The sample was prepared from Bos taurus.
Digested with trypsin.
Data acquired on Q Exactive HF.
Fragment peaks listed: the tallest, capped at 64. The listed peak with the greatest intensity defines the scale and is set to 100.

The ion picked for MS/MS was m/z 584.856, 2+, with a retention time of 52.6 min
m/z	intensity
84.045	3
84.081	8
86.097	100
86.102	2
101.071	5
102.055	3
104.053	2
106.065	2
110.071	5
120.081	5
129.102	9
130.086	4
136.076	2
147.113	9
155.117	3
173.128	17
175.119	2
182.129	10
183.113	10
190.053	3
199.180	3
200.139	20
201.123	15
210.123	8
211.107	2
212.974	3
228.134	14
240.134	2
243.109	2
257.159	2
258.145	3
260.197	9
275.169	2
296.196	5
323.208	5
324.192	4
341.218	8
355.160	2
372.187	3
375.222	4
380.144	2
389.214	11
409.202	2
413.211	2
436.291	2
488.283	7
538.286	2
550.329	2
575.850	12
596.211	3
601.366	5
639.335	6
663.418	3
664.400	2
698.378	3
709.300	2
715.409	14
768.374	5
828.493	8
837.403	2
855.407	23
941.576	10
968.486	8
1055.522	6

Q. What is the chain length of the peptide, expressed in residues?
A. Residues: 10.

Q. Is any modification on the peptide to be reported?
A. Modifications to report: none.

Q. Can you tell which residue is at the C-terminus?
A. Lysine, K.

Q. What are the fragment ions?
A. 147.113: y1 +K, 275.169: y2 +Q, 389.214: y3 +N, 488.283: y4 +V, 601.366: y5 +L, 715.409: y6 +N, 828.493: y7 +I, 941.576: y8 +I, 228.134: b2 +QV, 341.218: b3 +I, 129.102: y1-H2O, 130.086: y1-NH3, 257.159: y2-H2O, 258.145: y2-NH3, 372.187: y3-NH3, 698.378: y6-NH3, 210.123: b2-H2O, 211.107: b2-NH3, 323.208: b3-H2O, 324.192: b3-NH3, 436.291: b4-H2O, 550.329: b5-H2O, 663.418: b6-H2O, 664.400: b6-NH3, 101.071: a1, 200.139: a2, 575.850: precursor-H2O++, 243.109: internal NQ, 84.045: immonium Q-NH3, 84.081: immonium K-NH3, 86.097: immonium L/I

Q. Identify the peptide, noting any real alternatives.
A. QVIINLVNQK
Conf.: 0.99
Likely also present: LSISETYDLK (2+), giving 201.123: b2, 260.197: y2, 375.222: y3, 538.286: y4, 639.335: y5, 768.374: y6, 855.407: y7, 968.486: y8, 1055.522: y9